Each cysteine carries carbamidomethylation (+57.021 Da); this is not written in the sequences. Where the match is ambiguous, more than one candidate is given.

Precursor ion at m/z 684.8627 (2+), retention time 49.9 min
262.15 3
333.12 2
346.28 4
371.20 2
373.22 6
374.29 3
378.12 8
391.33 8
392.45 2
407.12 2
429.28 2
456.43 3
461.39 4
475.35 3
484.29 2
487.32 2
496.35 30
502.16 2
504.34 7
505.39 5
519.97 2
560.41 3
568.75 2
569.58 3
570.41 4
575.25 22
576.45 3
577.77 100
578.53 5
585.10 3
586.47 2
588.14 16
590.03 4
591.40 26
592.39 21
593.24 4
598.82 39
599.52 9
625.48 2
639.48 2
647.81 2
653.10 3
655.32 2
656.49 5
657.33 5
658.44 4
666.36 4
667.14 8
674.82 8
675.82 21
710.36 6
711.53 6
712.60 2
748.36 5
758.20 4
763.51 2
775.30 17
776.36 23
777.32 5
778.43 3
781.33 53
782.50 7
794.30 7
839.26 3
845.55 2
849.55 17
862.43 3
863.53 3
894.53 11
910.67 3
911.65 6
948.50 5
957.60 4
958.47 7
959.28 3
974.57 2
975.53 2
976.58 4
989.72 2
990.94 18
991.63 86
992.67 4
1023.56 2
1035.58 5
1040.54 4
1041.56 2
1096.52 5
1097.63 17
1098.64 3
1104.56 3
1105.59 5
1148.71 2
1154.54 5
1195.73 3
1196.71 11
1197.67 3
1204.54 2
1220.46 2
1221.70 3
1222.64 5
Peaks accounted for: [(781.33, "y7"), (391.33, "y7++"), (894.53, "y8"), (991.63, "y9"), (496.35, "y9++"), (1154.54, "y10"), (577.77, "y10++"), (378.12, "b3"), (475.35, "b4"), (588.14, "b5"), (570.41, "b5-H2O"), (657.33, "b6-H2O"), (675.82, "prec-H2O++"), (782.50, "y7 isotope"), (992.67, "y9 isotope")]
Top candidate: VDYPISLNDAQK[Label:13C(6)] (60%)
Neutral mass: 1367.711 Da

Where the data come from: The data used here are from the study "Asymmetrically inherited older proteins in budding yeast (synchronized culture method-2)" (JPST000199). This sample is of Saccharomyces cerevisiae origin. Recorded for this sample: run type: fraction series; material: mother cells; time: one synchronized cell cycle from virgin G1 cells; fraction: 2. Proteolytic enzyme: trypsin. The experiment used LTQ Orbitrap as its mass spectrometer. MS2 resolution: low (0.5 m/z tolerance).